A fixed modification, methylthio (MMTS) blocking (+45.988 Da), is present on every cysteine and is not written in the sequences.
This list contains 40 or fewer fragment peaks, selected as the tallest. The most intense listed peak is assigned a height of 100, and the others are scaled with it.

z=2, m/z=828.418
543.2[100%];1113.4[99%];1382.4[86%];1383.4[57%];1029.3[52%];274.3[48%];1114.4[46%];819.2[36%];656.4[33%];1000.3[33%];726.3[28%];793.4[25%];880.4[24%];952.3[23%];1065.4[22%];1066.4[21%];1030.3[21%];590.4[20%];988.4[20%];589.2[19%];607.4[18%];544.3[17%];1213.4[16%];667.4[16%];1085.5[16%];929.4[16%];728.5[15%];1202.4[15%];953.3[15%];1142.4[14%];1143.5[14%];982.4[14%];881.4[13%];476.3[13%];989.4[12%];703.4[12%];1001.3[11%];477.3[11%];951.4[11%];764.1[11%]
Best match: VTLEALCSHLPGDVR (confidence 99%)
Modifications: only the fixed ones; Elemental formula: C70H118N20O22S2; Theoretical neutral mass: 1654.8171 Da; Share of listed intensity explained: 73%; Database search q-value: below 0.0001; From protein: Saposin (BEMITA_LOCUS640, A0A9N9ZWN8); Residues: 569-583; Species: Bemisia tabaci; Stretches of unproven order: V1-T2, L3-E4, P11-D13, V14-R15
Annotated peaks: y2 at 274.3, y5 at 543.2, y6 at 656.4, y7 at 793.4, y8 at 880.4, y9 at 1029.3, y10 at 1142.4, y11 at 1213.4, y11++ at 607.4, y13++ at 728.5, b9 at 1000.3, b10 at 1113.4, b13 at 1382.4, b9-H2O at 982.4, a10 at 1085.5, precursor-H2O++ at 819.2, y5 iso1 at 544.3, y8 iso1 at 881.4, b9 iso1 at 1001.3, y9 iso1 at 1030.3, b10 iso1 at 1114.4, b13 iso1 at 1383.4

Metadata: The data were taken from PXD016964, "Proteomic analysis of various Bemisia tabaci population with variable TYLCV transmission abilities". Organism(s): Bemisia tabaci. Sample details: material: whole adult insects; medium: cotton seedlings. Peptides were produced with trypsin as the protease. The peptides were measured on LTQ Orbitrap Velos. Fragment m/z values are accurate only to about 0.5.